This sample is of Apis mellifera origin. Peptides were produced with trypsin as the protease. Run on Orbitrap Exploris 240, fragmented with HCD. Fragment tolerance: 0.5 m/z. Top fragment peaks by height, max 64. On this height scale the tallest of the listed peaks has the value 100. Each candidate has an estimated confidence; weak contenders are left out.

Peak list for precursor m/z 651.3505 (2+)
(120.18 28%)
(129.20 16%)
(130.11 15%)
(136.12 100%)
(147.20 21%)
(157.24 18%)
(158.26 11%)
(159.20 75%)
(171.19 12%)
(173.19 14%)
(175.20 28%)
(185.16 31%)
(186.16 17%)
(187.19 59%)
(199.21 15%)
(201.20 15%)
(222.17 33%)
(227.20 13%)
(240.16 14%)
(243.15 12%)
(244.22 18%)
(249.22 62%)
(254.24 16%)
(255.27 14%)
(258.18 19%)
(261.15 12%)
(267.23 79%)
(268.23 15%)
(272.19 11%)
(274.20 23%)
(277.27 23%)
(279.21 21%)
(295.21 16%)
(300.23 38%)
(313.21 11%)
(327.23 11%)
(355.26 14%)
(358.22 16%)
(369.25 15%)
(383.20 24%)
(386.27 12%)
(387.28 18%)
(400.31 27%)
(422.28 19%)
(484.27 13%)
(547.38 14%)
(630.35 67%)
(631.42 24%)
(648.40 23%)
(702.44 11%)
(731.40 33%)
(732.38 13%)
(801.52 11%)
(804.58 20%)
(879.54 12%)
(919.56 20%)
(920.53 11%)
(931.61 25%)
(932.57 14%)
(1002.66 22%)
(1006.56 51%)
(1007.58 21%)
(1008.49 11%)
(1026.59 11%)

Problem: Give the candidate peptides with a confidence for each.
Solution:
1) SVLASITPEQEK: near certain

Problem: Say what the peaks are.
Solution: 129.20 -> y1-H2O; 147.20 -> y1; 159.20 -> a2; 187.19 -> b2; 258.18 -> y2-H2O; 272.19 -> a3; 300.23 -> b3; 386.27 -> y3-H2O; 387.28 -> y3-NH3; 630.35 -> y5; 631.42 -> y5 iso1; 731.40 -> y6; 732.38 -> y6 iso1; 931.61 -> y8; 932.57 -> y8 iso1; 1002.66 -> y9; 1026.59 -> b10

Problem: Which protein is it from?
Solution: ATP synthase subunit b (102654955, A0A7M7GTP4), residues 211 to 222.

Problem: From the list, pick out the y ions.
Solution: y1, y5, y6, y8 and y9.

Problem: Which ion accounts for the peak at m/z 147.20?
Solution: The m/z 147.20 peak is y1, meaning the last residue (K), charge 1+.